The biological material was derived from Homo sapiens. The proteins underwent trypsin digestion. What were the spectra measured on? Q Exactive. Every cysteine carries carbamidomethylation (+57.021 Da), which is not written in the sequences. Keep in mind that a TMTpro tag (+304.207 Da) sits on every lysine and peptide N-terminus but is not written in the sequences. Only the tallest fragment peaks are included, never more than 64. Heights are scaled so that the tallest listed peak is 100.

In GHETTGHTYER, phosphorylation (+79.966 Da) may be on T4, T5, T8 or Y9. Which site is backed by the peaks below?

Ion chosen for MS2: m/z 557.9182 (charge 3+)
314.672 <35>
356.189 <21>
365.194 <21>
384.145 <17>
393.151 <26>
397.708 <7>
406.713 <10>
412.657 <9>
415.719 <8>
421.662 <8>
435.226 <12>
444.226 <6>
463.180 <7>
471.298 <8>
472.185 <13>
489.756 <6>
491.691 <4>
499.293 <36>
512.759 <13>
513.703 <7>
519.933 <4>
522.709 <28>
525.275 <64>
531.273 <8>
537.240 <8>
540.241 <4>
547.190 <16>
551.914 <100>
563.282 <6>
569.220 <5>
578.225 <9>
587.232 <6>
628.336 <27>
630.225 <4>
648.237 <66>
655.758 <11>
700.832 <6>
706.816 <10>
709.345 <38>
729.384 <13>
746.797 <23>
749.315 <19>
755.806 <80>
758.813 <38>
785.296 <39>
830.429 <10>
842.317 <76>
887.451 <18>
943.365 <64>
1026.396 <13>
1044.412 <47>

The ions y3 at 547.190 and b8^2 at 563.282 fit Y9 and not T8. The site that agrees with y4 at 648.237, y5 at 785.296 and y6 at 842.317 is Y9 and not T5. Judged by y4 at 648.237, y6 at 842.317 and y7 at 943.365, the fit is to Y9 and not to T4. The site is Y9, that is, GHETTGHTY(+79.97)ER.

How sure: 0.99
Peaks accounted for: 314.672 -> b3^2, 356.189 -> b4-H2O^2, 365.194 -> b4^2, 384.145 -> y5-H2O^2, 393.151 -> y5^2, 406.713 -> b5-H2O^2, 412.657 -> y6-H2O^2, 415.719 -> b5^2, 421.662 -> y6^2, 435.226 -> b6-H2O^2, 444.226 -> b6^2, 463.180 -> y7-H2O^2, 471.298 -> a2, 472.185 -> y7^2, 499.293 -> b2, 512.759 -> b7^2, 513.703 -> y8-H2O^2, 522.709 -> y8^2, 547.190 -> y3, 551.914 -> p-H2O^3, 563.282 -> b8^2, 578.225 -> y9-H2O^2, 587.232 -> y9^2, 628.336 -> b3, 630.225 -> y4-H2O, 648.237 -> y4, 655.758 -> y10^2, 729.384 -> b4, 749.315 -> b10^2, 785.296 -> y5, 830.429 -> b5, 842.317 -> y6, 887.451 -> b6, 943.365 -> y7, 1026.396 -> y8-H2O, 1044.412 -> y8